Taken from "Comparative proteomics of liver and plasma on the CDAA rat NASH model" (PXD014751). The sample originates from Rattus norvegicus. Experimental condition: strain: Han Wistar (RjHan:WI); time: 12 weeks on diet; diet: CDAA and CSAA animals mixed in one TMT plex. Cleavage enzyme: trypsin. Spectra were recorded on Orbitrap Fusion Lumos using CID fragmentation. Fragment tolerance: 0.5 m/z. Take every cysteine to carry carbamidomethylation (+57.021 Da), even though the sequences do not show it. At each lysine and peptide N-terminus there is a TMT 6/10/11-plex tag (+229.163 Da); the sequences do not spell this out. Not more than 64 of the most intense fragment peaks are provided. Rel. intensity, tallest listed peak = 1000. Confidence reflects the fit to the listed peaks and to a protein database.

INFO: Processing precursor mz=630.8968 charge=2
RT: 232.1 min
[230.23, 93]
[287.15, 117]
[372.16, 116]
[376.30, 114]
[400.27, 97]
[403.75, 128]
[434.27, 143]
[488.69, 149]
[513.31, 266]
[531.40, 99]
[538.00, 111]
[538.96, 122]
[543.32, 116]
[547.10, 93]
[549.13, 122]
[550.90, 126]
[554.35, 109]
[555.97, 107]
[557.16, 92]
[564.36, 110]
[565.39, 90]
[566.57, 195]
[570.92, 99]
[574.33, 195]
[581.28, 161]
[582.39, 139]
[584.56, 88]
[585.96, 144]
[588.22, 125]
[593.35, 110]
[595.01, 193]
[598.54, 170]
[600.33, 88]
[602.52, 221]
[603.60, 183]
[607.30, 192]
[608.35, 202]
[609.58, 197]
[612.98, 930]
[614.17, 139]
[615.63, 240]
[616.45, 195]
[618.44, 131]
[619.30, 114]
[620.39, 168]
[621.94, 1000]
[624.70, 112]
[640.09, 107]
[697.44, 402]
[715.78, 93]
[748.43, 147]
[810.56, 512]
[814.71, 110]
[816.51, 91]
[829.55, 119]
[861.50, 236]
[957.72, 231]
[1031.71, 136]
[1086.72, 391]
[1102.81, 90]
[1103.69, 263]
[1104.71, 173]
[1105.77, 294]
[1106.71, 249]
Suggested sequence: GILLALFER
Reliability: very high, 99%
Chemical formula: C57[13C]4H102N13[15N]O14 | Error: -1.1 ppm | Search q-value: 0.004 | Taxon: Rattus norvegicus | Precursor neutral mass: 1259.779 Da
Explained peaks: b1 at 287.15, b2 at 400.27, b3 at 513.31, y4 at 564.36, b4-H2O at 608.35, p-H2O++ at 621.94, b5 at 697.44, y6 at 748.43, b6 at 810.56, y7 at 861.50, b7 at 957.72, b8 at 1086.72